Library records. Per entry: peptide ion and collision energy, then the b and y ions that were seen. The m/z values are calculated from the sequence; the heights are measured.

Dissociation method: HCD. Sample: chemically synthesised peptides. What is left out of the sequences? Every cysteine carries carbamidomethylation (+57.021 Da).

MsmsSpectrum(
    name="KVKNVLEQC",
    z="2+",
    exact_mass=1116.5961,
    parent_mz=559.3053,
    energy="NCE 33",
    ms2=[(989.508,3,"y8"),(939.562,13,"b8"),(890.440,6,"y7"),(811.504,22,"b7"),(682.461,21,"b6"),(569.377,16,"b5"),(549.234,4,"y4"),(470.285,10,"b8++"),(436.150,4,"y3"),(406.255,6,"b7++"),(356.266,8,"b3"),(341.734,2,"b6++"),(307.107,25,"y2"),(228.171,8,"b2"),(179.048,100,"y1")]
)

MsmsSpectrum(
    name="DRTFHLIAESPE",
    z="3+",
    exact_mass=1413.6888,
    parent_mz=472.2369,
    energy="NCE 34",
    ms2=[(883.478,5,"b7"),(770.394,11,"b6"),(657.310,21,"b5"),(585.799,10,"b10++"),(542.283,20,"b9++"),(520.251,4,"b4"),(477.761,35,"b8++"),(442.243,38,"b7++"),(385.701,100,"b6++"),(332.145,3,"y3"),(329.159,77,"b5++"),(245.113,83,"y2"),(148.060,5,"y1")]
)

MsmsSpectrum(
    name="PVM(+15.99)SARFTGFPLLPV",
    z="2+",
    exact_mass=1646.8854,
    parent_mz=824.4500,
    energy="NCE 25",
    ms2=[(1433.761,39,"b13"),(1320.677,7,"b12"),(1110.540,17,"b10"),(906.450,1,"b8"),(765.911,3,"b14++"),(717.384,45,"b13++"),(660.842,70,"b12++"),(604.300,21,"b11++"),(555.774,10,"b10++"),(538.360,10,"y5"),(344.164,2,"b3"),(328.223,9,"y3"),(215.139,100,"y2"),(197.128,2,"b2")]
)

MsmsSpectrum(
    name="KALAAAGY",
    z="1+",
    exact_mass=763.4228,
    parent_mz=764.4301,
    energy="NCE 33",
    ms2=[(583.356,23,"b7"),(565.298,9,"y6"),(526.335,83,"b6"),(455.298,100,"b5"),(452.214,6,"y5"),(384.261,70,"b4"),(381.177,8,"y4"),(313.223,40,"b3"),(310.140,9,"y3"),(239.103,15,"y2"),(200.139,13,"b2"),(182.081,5,"y1")]
)

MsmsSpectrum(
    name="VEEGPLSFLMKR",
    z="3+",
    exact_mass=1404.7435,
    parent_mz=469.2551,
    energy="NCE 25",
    ms2=[(1048.597,2,"y9"),(991.576,1,"y8"),(894.523,2,"y7"),(781.439,13,"y6"),(694.407,9,"y5"),(653.845,55,"y11++"),(589.324,100,"y10++"),(547.338,7,"y4"),(524.802,44,"y9++"),(496.292,19,"y8++"),(447.765,1,"y7++"),(434.254,5,"y3"),(391.223,5,"y6++"),(358.161,2,"b3"),(347.707,2,"y5++"),(303.214,2,"y2"),(229.118,35,"b2"),(175.119,3,"y1")]
)

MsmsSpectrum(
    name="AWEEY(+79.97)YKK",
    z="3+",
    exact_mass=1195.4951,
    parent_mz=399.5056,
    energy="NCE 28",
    ms2=[(939.386,33,"y6"),(810.343,54,"y5"),(681.301,76,"y4"),(563.236,9,"y7++"),(438.271,45,"y3"),(341.154,27,"y4++"),(275.208,35,"y2"),(258.124,48,"b2"),(147.113,100,"y1")]
)

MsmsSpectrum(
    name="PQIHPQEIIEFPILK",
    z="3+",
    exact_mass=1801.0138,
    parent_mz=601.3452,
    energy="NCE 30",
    ms2=[(1332.695,6,"b11"),(1326.767,11,"y11"),(1229.714,2,"y10"),(1185.626,12,"b10"),(1101.655,24,"y9"),(1056.584,6,"b9"),(972.613,21,"y8"),(943.500,29,"b8"),(859.529,63,"y7"),(852.988,12,"y14++"),(830.416,42,"b7"),(788.958,7,"y13++"),(746.445,55,"y6"),(732.417,8,"y12++"),(715.377,7,"b12++"),(701.373,8,"b6"),(666.851,15,"b11++"),(663.887,44,"y11++"),(617.402,39,"y5"),(615.361,1,"y10++"),(593.317,33,"b10++"),(528.795,11,"b9++"),(476.262,55,"b4"),(472.253,39,"b8++"),(470.334,51,"y4"),(430.268,4,"y7++"),(415.711,100,"b7++"),(373.281,4,"y3"),(351.190,28,"b6++"),(339.203,19,"b3"),(260.197,30,"y2"),(235.670,2,"y4++"),(226.119,51,"b2"),(147.113,20,"y1")]
)

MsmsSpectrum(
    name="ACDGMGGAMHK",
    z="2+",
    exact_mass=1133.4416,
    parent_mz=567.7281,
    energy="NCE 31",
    ms2=[(1063.412,3,"y10"),(988.343,4,"b10"),(903.381,100,"y9"),(788.354,59,"y8"),(731.333,16,"y7"),(720.244,2,"b8"),(649.207,2,"b7"),(600.292,67,"y6"),(543.271,12,"y5"),(535.164,2,"b5"),(532.210,26,"y10++"),(486.249,5,"y4"),(452.194,4,"y9++"),(415.212,10,"y3"),(404.123,7,"b4"),(394.681,2,"y8++"),(347.102,14,"b3"),(284.172,31,"y2"),(232.075,40,"b2"),(147.113,11,"y1")]
)

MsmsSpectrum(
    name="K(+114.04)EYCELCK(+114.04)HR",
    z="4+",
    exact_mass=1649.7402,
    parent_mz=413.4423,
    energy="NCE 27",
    ms2=[(956.473,6,"y6"),(827.430,15,"y5"),(714.346,28,"y4"),(695.282,3,"b4"),(640.287,28,"y8++"),(558.755,100,"y7++"),(554.316,13,"y3"),(535.251,9,"b3"),(478.740,32,"y6++"),(427.194,8,"y8+++"),(414.219,31,"y5++"),(372.839,9,"y7+++"),(372.188,28,"b2"),(357.677,13,"y4++"),(312.178,16,"y2"),(175.119,14,"y1")]
)